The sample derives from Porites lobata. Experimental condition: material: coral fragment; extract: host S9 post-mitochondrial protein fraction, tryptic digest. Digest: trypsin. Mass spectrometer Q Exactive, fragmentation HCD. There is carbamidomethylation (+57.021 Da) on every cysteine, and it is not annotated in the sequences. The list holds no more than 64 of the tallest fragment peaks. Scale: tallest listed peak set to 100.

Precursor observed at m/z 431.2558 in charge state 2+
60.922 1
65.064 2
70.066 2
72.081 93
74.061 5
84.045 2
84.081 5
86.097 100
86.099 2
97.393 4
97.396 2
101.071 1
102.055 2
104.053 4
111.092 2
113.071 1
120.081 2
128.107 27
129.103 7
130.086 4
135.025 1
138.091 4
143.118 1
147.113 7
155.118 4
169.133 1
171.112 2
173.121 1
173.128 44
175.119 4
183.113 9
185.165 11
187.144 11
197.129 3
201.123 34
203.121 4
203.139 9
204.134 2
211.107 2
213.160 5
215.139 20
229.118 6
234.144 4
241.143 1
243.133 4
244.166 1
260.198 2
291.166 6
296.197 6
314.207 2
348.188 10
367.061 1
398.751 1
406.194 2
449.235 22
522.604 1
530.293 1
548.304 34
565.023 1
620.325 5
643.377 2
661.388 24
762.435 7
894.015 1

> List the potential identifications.
VTIVTGGSK (secure)

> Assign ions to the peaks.
immonium V 72.08
immonium T 74.06
immonium K-NH3 84.08
immonium L/I 86.10
y1-H2O+ 129.10
y1-NH3+ 130.09
y1+ 147.11
a2+ 173.13
b2-H2O+ 183.11
internal IV-CO 185.17
internal TI-CO 187.14
internal TI-H2O 197.13
b2+ 201.12
internal IV 213.16
internal TI 215.14
y2+ 234.14
y3+ 291.17
b3-H2O+ 296.20
b3+ 314.21
y4+ 348.19
y5+ 449.24
y6-H2O+ 530.29
y6+ 548.30
y7-H2O+ 643.38
y7+ 661.39
y8+ 762.44

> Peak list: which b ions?
b2 and b3.

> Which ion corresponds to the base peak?
The m/z 86.097 peak is immonium L/I, meaning the immonium ion of leucine or isoleucine.

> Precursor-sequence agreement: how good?
+0.4 ppm, based on a calculated m/z of 431.2556.